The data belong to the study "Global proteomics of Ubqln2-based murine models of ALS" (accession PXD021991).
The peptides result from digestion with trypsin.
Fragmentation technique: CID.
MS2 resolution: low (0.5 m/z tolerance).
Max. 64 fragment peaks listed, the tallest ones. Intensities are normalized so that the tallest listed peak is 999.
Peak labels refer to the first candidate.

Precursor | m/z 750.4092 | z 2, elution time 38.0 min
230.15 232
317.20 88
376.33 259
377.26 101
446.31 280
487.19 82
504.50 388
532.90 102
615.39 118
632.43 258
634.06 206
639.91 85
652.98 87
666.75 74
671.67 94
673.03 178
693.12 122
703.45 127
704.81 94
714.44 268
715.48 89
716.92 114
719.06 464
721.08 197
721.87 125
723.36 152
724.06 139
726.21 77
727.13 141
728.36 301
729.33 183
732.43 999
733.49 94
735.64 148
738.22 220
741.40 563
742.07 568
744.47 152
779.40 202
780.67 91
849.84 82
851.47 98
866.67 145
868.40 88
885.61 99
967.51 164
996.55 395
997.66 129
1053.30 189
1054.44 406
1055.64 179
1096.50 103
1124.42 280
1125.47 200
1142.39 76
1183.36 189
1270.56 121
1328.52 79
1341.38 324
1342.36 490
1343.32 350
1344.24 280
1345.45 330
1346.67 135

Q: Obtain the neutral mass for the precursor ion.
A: 1498.804 Da, which is the difference m/z − 1.00728 multiplied by 2.

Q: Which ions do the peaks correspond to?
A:
m/z 376.33: y1
m/z 504.50: y3
m/z 632.43: y4
m/z 779.40: y5
m/z 866.67: y6
m/z 967.51: y7
m/z 1054.44: y8
m/z 1183.36: y9
m/z 317.20: b1
m/z 446.31: b2
m/z 634.06: b4
m/z 868.40: b6
m/z 996.55: b7
m/z 1053.30: b8
m/z 1124.42: b9
m/z 487.19: y3-NH3
m/z 615.39: y4-NH3
m/z 741.40: precursor-H2O^2
m/z 997.66: b7 13C
m/z 1125.47: b9 13C

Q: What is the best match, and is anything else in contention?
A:
- [+229.1629]-SESTSFQGAK[+229.1629] (confidence 99%)

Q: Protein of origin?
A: Protein ELFN1 (Elfn1, Q8C8T7, Mus musculus), residues 577 to 586.

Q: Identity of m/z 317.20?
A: The ion b1 gives the peak at m/z 317.20; it corresponds to the first residue (S), charge 1+.

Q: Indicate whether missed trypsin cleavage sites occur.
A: None present.